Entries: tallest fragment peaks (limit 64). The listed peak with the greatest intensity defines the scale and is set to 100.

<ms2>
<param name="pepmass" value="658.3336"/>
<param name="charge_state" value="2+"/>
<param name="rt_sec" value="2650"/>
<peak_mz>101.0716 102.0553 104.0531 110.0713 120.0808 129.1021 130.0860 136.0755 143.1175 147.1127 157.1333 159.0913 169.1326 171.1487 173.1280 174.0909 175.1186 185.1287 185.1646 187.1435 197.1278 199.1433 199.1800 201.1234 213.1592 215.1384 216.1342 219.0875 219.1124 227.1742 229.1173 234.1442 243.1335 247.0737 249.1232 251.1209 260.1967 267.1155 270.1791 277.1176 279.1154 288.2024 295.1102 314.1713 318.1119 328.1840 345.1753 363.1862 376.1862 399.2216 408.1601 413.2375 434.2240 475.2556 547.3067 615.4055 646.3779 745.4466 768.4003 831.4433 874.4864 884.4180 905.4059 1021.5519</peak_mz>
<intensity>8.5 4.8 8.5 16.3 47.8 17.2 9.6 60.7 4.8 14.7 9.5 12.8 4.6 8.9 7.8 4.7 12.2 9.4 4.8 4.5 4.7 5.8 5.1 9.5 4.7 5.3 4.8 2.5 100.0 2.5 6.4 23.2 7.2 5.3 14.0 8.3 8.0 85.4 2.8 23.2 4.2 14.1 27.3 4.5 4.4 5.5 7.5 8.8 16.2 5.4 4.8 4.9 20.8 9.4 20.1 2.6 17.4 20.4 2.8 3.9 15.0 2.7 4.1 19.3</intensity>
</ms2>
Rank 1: YMFEVVIAESK 99%
Elemental formula: C61H94N12O18S
Calculated monoisotopic mass: 1314.6530 Da
From protein: B30.2/SPRY domain-containing protein (PCOR1329_LOCUS33903, A0ABN9SZ08)
Neutral mass: 1314.653 Da
Order taken from the database: Y1-M2
Peak assignments: imm. E = 102.06, imm. M = 104.05, imm. F = 120.08, y(1)-H2O = 129.10, y(1)-NH3 = 130.09, imm. Y = 136.08, y(1) = 147.11, internal IA-CO = 157.13, internal VV-CO = 171.15, internal IA = 185.13, internal VI-CO = 185.16, internal VV = 199.14, internal EV-CO = 201.12, internal VI = 213.16, y(2)-H2O = 216.13, internal EV = 229.12, y(2) = 234.14, internal FE-CO = 249.12, internal MF-CO = 251.12, a(2) = 267.12, internal FE = 277.12, internal MF = 279.12, b(2) = 295.11, internal IAE = 314.17, internal EVV = 328.18, y(3)-H2O = 345.18, y(3) = 363.19, internal FEV = 376.19, internal MFE = 408.16, internal VIAE = 413.24, y(4) = 434.22, internal FEVV = 475.26, y(5) = 547.31, y(6) = 646.38, y(7) = 745.45, y(8) = 874.49, y(9) = 1021.55

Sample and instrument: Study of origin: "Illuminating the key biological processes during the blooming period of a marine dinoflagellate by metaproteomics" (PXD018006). This one is from Prorocentrum donghaiense. Experimental condition: material: cells (field phytoplankton); setting: coastal sea, dinoflagellate bloom area; extract: tryptic peptides, high-pH reversed-phase fraction. Digest: trypsin. The instrument was Q Exactive HF, and the fragmentation method was HCD.